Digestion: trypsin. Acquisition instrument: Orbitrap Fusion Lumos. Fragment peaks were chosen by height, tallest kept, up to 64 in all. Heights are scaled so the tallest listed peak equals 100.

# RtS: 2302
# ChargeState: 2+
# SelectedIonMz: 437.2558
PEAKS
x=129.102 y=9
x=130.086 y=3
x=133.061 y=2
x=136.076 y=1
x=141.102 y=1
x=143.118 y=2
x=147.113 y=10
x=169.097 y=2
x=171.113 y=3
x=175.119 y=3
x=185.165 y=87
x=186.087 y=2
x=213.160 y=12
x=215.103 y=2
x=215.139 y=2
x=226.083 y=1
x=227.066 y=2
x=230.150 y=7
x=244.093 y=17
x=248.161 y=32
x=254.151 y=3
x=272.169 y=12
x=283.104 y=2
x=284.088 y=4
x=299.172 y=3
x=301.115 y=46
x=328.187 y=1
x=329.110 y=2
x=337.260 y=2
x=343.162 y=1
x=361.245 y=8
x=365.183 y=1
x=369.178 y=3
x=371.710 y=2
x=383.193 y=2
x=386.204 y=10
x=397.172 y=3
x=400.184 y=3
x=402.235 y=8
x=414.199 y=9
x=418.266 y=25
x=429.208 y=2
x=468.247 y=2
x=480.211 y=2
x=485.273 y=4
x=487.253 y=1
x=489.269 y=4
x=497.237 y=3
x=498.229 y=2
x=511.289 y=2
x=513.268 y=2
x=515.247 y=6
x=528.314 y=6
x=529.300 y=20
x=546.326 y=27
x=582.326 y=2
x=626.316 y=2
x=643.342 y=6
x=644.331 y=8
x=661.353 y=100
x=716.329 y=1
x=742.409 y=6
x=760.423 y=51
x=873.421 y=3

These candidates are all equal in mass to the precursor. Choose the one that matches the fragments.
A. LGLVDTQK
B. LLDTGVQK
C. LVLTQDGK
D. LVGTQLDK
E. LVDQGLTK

E
Looking at matched b and y ions, we get 3 for A, 2 for B, 4 for C, 4 for D and 10 for E.

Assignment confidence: firm, 99%
Annotation: y6 (661.353) | a2 (185.165) | y7 (760.423) | internal DQG (301.115) | y2 (248.161) | y5 (546.326) | y4 (418.266) | y5-17 (529.300) | internal DQ (244.093) | b2 (213.160) | y1 (147.113) | internal DQGL (414.199) | y1-18 (129.102) | y6-17 (644.331) | y3 (361.245) | y2-18 (230.150) | y7-18 (742.409) | y5-18 (528.314) | y6-18 (643.342) | a5 (485.273) | y1-17 (130.086) | internal QGL (299.172) | internal GL (171.113) | internal VDQG (400.184) | internal GL-28 (143.118) | internal LT (215.139) | b5 (513.268) | internal VD (215.103) | y7-18^2 (371.710) | internal QG (186.087) | internal VDQ (343.162) | b3 (328.187)